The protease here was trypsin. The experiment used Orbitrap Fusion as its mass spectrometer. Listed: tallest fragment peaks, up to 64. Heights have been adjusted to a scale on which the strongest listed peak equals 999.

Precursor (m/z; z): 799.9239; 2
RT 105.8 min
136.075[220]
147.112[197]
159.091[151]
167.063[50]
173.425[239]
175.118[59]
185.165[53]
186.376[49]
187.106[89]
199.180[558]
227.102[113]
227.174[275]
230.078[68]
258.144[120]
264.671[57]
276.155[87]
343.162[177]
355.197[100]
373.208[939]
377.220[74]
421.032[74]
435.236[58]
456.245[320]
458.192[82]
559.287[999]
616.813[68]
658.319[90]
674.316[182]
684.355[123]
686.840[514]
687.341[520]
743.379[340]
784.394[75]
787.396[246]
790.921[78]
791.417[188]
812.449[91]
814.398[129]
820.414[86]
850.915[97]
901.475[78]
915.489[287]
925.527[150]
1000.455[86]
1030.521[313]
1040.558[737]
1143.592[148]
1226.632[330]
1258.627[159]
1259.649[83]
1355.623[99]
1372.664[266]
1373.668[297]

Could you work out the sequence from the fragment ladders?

Precursor m/z 799.9239, charge 2+, neutral mass 1597.833 Da.

y series, C-terminal residue first, counted from water plus a proton (19.018):
y1 147.112: +128.094 = K
y2 276.155: +129.043 = E
y3 373.208: +97.053 = P
y4 559.287: +186.079 = W
y5 674.316: +115.029 = D
y6 787.396: +113.080 = L/I
y7 915.489: +128.093 = K
y8 1030.521: +115.032 = D
y9 1143.592: +113.071 = L/I
y10 1258.627: +115.035 = D
y11 1372.664: +114.037 = N
Taking the last y ion from MH+ leaves 226.18 = a mass that would fit L/I + L/I

Reading the b ions from the N-terminus, with a proton (1.007) as the start:
b2 227.174: +226.167 = a mass that would fit L/I + L/I
b4 456.245: +229.071 = a gap that fits D + N (order open)
b6 684.355: +228.110 = a gap that fits D + L/I, or E + V, or M + P (order open)
b7 812.449: +128.094 = K
b8 925.527: +113.078 = L/I
b9 1040.558: +115.031 = D
b10 1226.632: +186.074 = W
Whole peptide (MH+, less water) minus the last b ion: 354.20 = an unresolved gap

Together the steps give [226.167]NDLDKLDWPEK, with each open stretch written as its mass. L is written for L/I.

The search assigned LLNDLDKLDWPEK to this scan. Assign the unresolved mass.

226.167 = LL (calculated 226.168)
Peptide mass: 1597.835 Da (calculated).

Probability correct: 99%
Peaks accounted for: 147.11 [y1+]; 276.16 [y2+]; 373.21 [y3+]; 559.29 [y4+]; 674.32 [y5+]; 787.40 [y6+]; 915.49 [y7+]; 1030.52 [y8+]; 1143.59 [y9+]; 1258.63 [y10+]; 1372.66 [y11+]; 686.84 [y11++]; 743.38 [y12++]; 227.17 [b2+]; 456.25 [b4+]; 684.36 [b6+]; 812.45 [b7+]; 925.53 [b8+]; 1040.56 [b9+]; 1226.63 [b10+]; 258.14 [y2-H2O+]; 355.20 [y3-H2O+]; 1355.62 [y11-NH3+]; 199.18 [a2+]; 790.92 [precursor-H2O++]; 791.42 [precursor-NH3++]; 227.10 [internal PE]; 230.08 [internal ND]; 343.16 [internal LND]; 159.09 [imm W]; 687.34 [y11++ isotope]; 1373.67 [y11+ isotope]